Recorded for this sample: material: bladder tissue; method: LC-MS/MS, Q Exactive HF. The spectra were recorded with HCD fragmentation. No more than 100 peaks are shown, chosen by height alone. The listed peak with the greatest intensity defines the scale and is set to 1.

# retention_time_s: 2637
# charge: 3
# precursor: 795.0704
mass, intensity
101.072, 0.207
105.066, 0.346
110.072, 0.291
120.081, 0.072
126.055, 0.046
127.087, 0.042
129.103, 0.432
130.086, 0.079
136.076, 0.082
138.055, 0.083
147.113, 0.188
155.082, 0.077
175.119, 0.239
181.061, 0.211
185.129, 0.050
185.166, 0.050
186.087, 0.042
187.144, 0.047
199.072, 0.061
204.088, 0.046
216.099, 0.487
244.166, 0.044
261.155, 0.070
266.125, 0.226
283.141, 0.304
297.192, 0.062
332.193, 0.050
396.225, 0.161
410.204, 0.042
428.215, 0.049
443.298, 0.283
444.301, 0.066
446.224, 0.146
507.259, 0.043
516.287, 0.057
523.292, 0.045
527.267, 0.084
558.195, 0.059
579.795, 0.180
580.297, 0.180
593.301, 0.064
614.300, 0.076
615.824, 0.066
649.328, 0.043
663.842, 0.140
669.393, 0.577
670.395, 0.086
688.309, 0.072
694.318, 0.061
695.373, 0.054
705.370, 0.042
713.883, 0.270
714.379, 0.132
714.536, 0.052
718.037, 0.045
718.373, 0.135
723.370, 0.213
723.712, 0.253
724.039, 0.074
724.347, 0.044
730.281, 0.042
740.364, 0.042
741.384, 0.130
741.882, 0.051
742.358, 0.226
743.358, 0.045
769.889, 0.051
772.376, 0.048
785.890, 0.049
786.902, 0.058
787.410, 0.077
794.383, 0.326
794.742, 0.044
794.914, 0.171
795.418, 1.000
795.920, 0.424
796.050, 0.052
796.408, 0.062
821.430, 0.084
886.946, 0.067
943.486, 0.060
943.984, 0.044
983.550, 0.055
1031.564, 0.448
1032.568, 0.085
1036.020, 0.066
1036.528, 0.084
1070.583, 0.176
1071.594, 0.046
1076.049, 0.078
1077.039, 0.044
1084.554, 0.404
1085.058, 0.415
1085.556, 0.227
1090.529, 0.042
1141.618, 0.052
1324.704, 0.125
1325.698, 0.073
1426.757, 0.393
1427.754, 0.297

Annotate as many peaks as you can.
y6: 669.393
b2: 216.099
y1-H2O: 129.103
y21++ iso1: 1085.058
y21++: 1084.554
y14: 1426.757
internal QPG: 283.141
y14 iso1: 1427.754
y4: 443.298
y14++: 713.883
y21++ iso2: 1085.556
b7: 742.358
y21+++: 723.370
immonium Q: 101.072
y1: 147.113
y10: 1070.583
internal PGQL: 396.225
y14++ iso1: 714.379
y6 iso1: 670.395
y16++: 821.430
y20++ iso1: 1036.528
internal PGQLM: 527.267
y1-NH3: 130.086
y21-NH3++: 1076.049
internal PGQLMS: 614.300
y17++: 886.946
y4 iso1: 444.301
y20++: 1036.020
b6-H2O: 593.301
internal PAK: 297.192
b2-NH3: 199.072
y18++: 943.486
y9: 983.550
y11: 1141.618
y10 iso1: 1071.594
b7 iso1: 743.358
b7-H2O: 724.347
y18++ iso1: 943.984
y14-NH3++: 705.370

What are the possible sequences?
SQPGQLMSQPSTASNSLPEPAKK
Chance of being right: 0.99
Other contenders: none